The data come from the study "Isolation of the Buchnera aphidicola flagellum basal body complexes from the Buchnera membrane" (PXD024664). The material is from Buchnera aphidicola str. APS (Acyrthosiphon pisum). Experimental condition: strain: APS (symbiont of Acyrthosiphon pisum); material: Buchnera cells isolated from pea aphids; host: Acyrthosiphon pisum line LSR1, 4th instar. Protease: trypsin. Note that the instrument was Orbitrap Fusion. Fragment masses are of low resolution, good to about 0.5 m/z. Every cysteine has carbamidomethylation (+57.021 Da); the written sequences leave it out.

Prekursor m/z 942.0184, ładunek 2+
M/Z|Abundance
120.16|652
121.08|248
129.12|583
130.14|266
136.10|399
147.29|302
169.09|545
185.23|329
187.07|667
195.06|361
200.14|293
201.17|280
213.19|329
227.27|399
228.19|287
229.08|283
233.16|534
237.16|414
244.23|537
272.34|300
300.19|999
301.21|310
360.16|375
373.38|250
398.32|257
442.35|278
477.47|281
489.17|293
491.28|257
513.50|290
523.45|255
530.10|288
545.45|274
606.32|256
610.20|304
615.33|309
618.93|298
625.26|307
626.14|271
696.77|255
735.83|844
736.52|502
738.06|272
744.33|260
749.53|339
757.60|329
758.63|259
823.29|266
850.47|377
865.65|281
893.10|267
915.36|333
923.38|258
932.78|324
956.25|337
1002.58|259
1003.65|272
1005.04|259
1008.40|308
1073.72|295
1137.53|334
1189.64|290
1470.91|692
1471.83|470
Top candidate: EGIIPALESSHALAYALK, probability 90%
Chemical formula: C86H139N21O26; Bonds covered: 7 of 17; Measured neutral mass: 1882.022 Da; Residues whose order the peaks leave open: E1-G2, P5-L7, S9-H11, A12-L17
Ion assignments: 147.29 y1; 749.53 y7; 1189.64 y11; 1470.91 y14; 735.83 y14(2+); 187.07 b2; 300.19 b3; 823.29 b8; 129.12 y1-H2O; 169.09 b2-H2O; 272.34 a3; 932.78 parent-H2O(2+); 136.10 immonium Y; 1471.83 y14 iso1